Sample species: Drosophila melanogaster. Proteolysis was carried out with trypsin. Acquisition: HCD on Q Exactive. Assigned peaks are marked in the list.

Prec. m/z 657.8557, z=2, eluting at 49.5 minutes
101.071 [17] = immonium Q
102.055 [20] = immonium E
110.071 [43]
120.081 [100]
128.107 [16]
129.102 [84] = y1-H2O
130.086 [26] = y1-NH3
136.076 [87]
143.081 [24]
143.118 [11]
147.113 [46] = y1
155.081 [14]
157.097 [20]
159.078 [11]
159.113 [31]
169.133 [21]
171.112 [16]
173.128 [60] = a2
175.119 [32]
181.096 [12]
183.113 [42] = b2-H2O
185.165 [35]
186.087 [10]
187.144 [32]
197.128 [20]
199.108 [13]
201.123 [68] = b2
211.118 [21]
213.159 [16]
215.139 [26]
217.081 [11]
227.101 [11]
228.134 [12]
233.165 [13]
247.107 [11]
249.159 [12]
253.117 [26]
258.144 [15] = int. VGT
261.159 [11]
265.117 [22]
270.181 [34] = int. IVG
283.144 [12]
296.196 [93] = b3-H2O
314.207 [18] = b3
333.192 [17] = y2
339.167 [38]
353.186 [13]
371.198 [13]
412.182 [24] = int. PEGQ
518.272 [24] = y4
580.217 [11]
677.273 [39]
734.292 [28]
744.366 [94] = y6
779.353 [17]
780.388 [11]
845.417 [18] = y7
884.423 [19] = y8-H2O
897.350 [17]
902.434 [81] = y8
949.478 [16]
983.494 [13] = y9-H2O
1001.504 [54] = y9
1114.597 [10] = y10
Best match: VTIVGTPEGQWK
Match confidence: high
Mods: none
Formula: C60H95N15O18
Monoisotopic mass: 1313.6980 Da
Error: -0.8 ppm
Explained intensity: 48%
Bond coverage: 8 of 11
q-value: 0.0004
Protein: IGF-II mRNA-binding protein, isoform L (Imp, M9NF14)
Residues: 420-431
Protein's organism: Drosophila melanogaster